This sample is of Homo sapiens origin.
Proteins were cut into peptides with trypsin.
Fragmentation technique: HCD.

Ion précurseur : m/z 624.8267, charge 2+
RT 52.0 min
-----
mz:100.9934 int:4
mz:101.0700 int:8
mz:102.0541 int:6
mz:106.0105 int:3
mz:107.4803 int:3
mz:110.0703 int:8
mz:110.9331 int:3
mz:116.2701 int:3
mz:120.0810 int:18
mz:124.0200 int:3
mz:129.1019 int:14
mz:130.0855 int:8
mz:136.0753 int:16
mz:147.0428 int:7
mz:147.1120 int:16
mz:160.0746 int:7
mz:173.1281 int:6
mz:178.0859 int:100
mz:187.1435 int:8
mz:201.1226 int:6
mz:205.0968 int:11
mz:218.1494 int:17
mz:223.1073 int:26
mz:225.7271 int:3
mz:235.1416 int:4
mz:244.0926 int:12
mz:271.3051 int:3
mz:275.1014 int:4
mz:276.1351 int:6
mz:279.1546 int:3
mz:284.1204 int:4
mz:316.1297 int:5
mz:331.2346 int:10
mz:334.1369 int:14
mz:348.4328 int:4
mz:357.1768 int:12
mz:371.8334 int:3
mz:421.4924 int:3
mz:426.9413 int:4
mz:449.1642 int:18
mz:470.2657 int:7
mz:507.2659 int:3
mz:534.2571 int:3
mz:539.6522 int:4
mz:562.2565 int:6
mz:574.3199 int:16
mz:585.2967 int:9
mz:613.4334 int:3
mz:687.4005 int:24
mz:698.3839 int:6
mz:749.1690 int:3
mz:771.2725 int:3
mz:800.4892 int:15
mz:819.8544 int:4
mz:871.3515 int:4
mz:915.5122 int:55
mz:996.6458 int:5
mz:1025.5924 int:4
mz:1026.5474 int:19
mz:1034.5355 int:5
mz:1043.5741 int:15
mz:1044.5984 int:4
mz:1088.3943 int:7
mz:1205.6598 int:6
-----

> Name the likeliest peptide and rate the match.
[+42.0106]-YQDILNEIAK
Confidence: near certain, 99%

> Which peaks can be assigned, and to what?
mz,ion
101.0700,imm. Q
102.0541,imm. E
129.1019,y1-H2O
130.0855,y1-NH3
136.0753,imm. Y
147.1120,y1
178.0859,a1
201.1226,y2-NH3
218.1494,y2
244.0926,internal QD
279.1546,y5-NH3^2+
316.1297,b2-H2O
331.2346,y3
334.1369,b2
357.1768,internal QDI
449.1642,b3
534.2571,a4
562.2565,b4
574.3199,y5
687.4005,y6
800.4892,y7
915.5122,y8
1026.5474,y9-NH3
1043.5741,y9

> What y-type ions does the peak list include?
y1, y2, y3, y5, y6, y7, y8 and y9.

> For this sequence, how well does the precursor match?
Calculation gives m/z 624.8272, hence an error of -0.7 ppm.

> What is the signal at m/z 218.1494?
That's y2 at m/z 218.1494, in other words the last 2 residues (AK), charge 1+.

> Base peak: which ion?
The signal at m/z 178.0859 corresponds to a1, namely the first residue (Y), charge 1+, minus CO.